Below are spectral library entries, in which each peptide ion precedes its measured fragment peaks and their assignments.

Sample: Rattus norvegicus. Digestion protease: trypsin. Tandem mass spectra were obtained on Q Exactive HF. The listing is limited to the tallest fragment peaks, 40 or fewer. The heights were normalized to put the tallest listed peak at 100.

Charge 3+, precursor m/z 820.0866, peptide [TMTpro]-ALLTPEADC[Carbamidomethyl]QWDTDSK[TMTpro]
110.071;6.34,
120.081;5.15,
136.076;3.78,
159.092;17.24 "W immonium",
178.064;3.85,
199.108;4.93 "internal TP",
227.103;12.06 "internal PE",
230.170;6.38,
233.180;4.24,
276.065;3.86 "internal DC[Carbamidomethyl]",
289.096;7.73 "internal C[Carbamidomethyl]Q",
298.140;7.55 "internal PEA",
305.214;7.70 "whole tag",
323.225;8.87,
348.257;5.88 "a1",
376.251;13.45 "b1",
388.289;4.03,
413.166;18.75 "internal PEAD",
451.320;23.66 "y1",
489.336;22.67 "b2",
538.352;32.45 "y2",
602.420;44.09 "b3",
653.379;23.23 "y3",
659.440;7.14,
675.473;4.46 "a4",
685.457;13.76 "b4-18",
701.256;6.83 "internal PEADC[Carbamidomethyl]Q",
703.467;100.00 "b4",
736.416;4.16 "y4-18",
754.427;29.42 "y4",
851.442;9.94 "y5-18",
869.453;38.57 "y5",
929.562;17.96 "b6",
1000.600;10.43 "b7",
1037.521;5.04 "y6-18",
1055.533;22.11 "y6",
1115.629;17.15 "b8",
1275.660;4.59 "b9",
1403.716;6.00 "b10",
1589.793;4.94 "b11"
Certainty: 0.99

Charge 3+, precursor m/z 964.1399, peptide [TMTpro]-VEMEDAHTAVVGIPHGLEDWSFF
110.071;97.51 "H immonium",
120.081;46.02 "F immonium",
138.055;27.22,
159.092;12.57 "W immonium",
204.087;21.45,
235.119;16.28 "internal PH",
323.225;10.48,
348.257;22.25,
404.283;14.72 "b1",
451.320;25.05,
533.325;16.56 "b2",
622.798;13.61,
649.295;30.57 "internal PHGLED",
664.368;11.11 "b3",
763.050;11.83,
793.407;10.60 "b4",
835.374;13.51,
908.436;76.95 "b5",
922.407;12.83,
979.473;100.00 "b6",
1088.536;24.12 "a7",
1116.532;56.01 "b7",
1173.551;21.22,
1189.583;14.34 "a8",
1199.569;57.62 "b8-18",
1217.579;73.97 "b8",
1234.553;36.43 "y10",
1242.609;14.28,
1270.606;74.02 "b9-18",
1288.616;76.61 "b9",
1359.689;15.52 "a10",
1387.685;53.03 "b10",
1486.754;20.18 "b11",
1525.764;19.41 "b12-18",
1543.775;52.00 "b12",
1638.846;13.51 "b13-18",
1656.859;25.59 "b13",
1942.073;10.56,
2304.146;21.89,
2559.248;13.94
Certainty: 0.99

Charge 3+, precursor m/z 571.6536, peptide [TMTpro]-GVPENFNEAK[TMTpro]
110.071;11.76,
120.081;72.95 "F immonium",
136.076;5.22,
220.645;12.23,
227.102;7.59 "internal PE",
230.170;11.94,
233.180;8.06,
262.118;6.42 "internal NF",
305.214;35.21 "whole tag",
323.225;23.78,
341.145;14.87 "internal PEN",
347.236;21.77,
348.220;8.88,
362.236;22.44 "b1",
418.298;10.95,
433.309;23.01 "a2",
440.283;71.92,
451.320;49.32 "y1",
460.301;5.43,
461.304;100.00 "b2",
475.320;9.61,
496.273;5.62,
522.357;40.89 "y2",
590.347;95.36,
633.390;5.15 "y3-18",
651.399;15.14 "y3",
659.405;5.24 "a4",
687.399;34.20 "b4",
689.415;16.55,
748.416;6.37 "y4-17",
765.442;13.66 "y4",
801.442;46.44 "b5",
948.509;8.70 "b6",
996.550;6.63,
1000.562;15.56,
1128.690;17.27,
1156.685;89.26,
1255.755;9.69,
1292.667;7.60,
1484.827;7.90
Certainty: 0.98